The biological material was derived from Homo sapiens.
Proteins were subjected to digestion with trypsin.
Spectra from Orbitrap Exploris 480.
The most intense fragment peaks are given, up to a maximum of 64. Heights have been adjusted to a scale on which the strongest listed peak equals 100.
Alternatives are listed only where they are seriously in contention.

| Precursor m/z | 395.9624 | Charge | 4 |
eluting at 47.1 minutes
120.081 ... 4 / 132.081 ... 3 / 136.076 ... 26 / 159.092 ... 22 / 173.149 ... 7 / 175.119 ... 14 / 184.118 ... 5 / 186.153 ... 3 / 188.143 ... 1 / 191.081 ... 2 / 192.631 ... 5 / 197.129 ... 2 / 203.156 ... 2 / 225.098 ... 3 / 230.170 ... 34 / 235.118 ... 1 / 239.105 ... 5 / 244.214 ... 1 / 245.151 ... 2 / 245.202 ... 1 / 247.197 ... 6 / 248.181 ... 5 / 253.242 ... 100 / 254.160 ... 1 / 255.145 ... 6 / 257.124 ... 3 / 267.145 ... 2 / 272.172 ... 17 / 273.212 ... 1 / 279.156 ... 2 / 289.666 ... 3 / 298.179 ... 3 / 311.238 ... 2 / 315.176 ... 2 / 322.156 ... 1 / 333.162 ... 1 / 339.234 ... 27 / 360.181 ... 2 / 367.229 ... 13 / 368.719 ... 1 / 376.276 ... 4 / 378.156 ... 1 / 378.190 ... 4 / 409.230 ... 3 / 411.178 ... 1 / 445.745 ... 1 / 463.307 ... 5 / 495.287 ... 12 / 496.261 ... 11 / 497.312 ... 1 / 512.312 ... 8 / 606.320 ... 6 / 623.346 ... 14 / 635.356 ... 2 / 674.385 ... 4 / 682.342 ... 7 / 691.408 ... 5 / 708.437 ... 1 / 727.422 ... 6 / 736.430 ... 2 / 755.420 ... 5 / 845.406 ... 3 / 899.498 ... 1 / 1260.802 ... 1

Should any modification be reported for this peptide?
Yes - a TMT 6/10/11-plex tag on the N-terminus.

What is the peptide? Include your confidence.
(tmt)-HQQLYWSHPR [very strong, 99%]

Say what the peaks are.
cleaved tag 230.170, a1 339.234, imm. Y 136.076, imm. W 159.092, y2 272.172, b3 623.346, y1 175.119, b1 367.229, b2 495.287, y4 496.261, y5 682.342, b3-NH3 606.320, y2-NH3 255.145, b1++ 184.118, y6 845.406, y3 409.230, SH internal 225.098, QQ internal 257.124, b4 736.430, b5 899.498, a4 708.437, HP internal 235.118, y5-NH3++ 333.162, y2-H2O 254.160, WSH internal 411.178, b4++ 368.719

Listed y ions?
y1, y2, y3, y4, y5 and y6.